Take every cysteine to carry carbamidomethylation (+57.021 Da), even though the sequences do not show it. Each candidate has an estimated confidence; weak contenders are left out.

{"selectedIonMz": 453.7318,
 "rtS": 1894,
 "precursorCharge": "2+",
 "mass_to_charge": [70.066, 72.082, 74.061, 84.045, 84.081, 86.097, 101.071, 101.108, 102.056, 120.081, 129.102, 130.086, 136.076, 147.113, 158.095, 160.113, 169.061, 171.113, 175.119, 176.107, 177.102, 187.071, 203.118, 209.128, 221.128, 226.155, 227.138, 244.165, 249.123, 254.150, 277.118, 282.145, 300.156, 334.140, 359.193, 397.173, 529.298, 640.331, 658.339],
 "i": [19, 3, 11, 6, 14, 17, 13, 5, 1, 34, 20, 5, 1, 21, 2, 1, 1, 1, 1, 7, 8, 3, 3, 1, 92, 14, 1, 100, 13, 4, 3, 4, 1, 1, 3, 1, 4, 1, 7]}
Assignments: {"imm P": 70.066, "a1+": 74.061, "imm E-H2O": 84.045, "imm K-NH3": 84.081, "imm L/I": 86.097, "imm K": 101.108, "imm E": 102.056, "imm F": 120.081, "y1-H2O+": 129.102, "y1-NH3+": 130.086, "y1+": 147.113, "int(EG-H2O)": 169.061, "int(GI)": 171.113, "int(EG)": 187.071, "a2+": 221.128, "y2-H2O+": 226.155, "y2-NH3+": 227.138, "y2+": 244.165, "b2+": 249.123, "int(FE)": 277.118, "int(EGI-H2O)": 282.145, "int(EGI)": 300.156, "int(FEG)": 334.140, "y3+": 359.193, "y5+": 529.298, "y6-H2O+": 640.331, "y6+": 658.339}
Candidate sequences:
#1 TFEGIDPK | 0.99
Molecular formula: C41H63N9O14; Precursor mass error: -0.4 ppm; Backbone bonds with an ion: 5 of 7; Source protein: Rab GDP dissociation inhibitor beta (GDI2, P50395); Protein positions: 157-164; Taxon: Homo sapiens; Observed mass: 905.449 Da

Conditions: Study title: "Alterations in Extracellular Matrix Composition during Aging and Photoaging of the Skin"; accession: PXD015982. Source species: Homo sapiens. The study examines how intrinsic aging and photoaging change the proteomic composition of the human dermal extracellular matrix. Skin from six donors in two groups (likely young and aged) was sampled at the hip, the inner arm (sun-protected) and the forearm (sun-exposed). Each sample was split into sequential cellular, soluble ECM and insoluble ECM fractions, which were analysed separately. The sample: material: skin, hip; extract: cellular fraction (NaCl/CHAPS). Digestion protease: trypsin. MS/MS acquired on LTQ Orbitrap Velos.